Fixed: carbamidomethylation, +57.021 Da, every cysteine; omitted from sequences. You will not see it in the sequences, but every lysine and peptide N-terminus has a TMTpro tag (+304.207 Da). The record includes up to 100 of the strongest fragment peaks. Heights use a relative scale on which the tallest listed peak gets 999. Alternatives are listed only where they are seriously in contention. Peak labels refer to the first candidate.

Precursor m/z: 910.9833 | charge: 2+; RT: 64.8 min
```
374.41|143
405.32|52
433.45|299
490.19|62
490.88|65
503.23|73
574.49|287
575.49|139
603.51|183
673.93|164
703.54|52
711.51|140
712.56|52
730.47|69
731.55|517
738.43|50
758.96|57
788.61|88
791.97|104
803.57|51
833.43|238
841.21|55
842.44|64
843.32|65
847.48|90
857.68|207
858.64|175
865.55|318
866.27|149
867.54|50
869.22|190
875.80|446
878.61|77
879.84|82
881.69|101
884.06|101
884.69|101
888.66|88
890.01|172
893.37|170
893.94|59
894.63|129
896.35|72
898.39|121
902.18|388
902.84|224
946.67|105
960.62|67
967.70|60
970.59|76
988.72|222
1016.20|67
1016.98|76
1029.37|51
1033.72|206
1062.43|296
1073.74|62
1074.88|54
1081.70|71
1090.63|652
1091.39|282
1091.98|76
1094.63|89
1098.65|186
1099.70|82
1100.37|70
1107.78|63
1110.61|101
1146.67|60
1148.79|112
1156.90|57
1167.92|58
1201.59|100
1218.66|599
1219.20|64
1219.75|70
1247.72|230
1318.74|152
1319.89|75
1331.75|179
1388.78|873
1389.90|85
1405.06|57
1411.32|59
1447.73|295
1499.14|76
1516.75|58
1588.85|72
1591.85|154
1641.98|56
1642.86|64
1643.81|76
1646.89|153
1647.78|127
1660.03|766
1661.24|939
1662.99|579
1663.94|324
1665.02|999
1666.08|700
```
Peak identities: 374.41 -> y3, 503.23 -> y4, 574.49 -> y5, 833.43 -> y7, 946.67 -> y8, 1033.72 -> y9, 1090.63 -> y10, 1218.66 -> y11, 1331.75 -> y12, 1388.78 -> y13, 433.45 -> b1, 603.51 -> b3, 731.55 -> b4, 788.61 -> b5, 875.80 -> b6, 988.72 -> b7, 1148.79 -> b8, 1247.72 -> b9, 1318.74 -> b10, 1447.73 -> b11, 1646.89 -> b13, 1073.74 -> y10-NH3, 1201.59 -> y11-NH3, 857.68 -> b6-H2O, 970.59 -> b7-H2O, 405.32 -> a1, 703.54 -> a4, 847.48 -> a6, 960.62 -> a7, 902.18 -> parent-H2O(2+), 1074.88 -> y10-NH3 iso1, 1319.89 -> b10 iso1, 1389.90 -> y13 iso1, 1647.78 -> b13 iso1
First choice: QGLQGSLCVAEQAR, 99%
Mods: only the fixed ones; Elemental formula: C69[13C]7H130N22[15N]2O25S; Bonds covered: 12 of 13; Protein match: Rootletin (Crocc, Q8CJ40); Residues: 803-816; Protein's organism: Mus musculus; Neutral mass: 1819.952 Da

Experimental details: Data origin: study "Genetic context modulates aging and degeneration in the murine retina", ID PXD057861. Sample: Mus musculus. The protease here was trypsin. Instrument used: Orbitrap Eclipse. Fragmentation used: CID. Fragment tolerance: 0.5 m/z.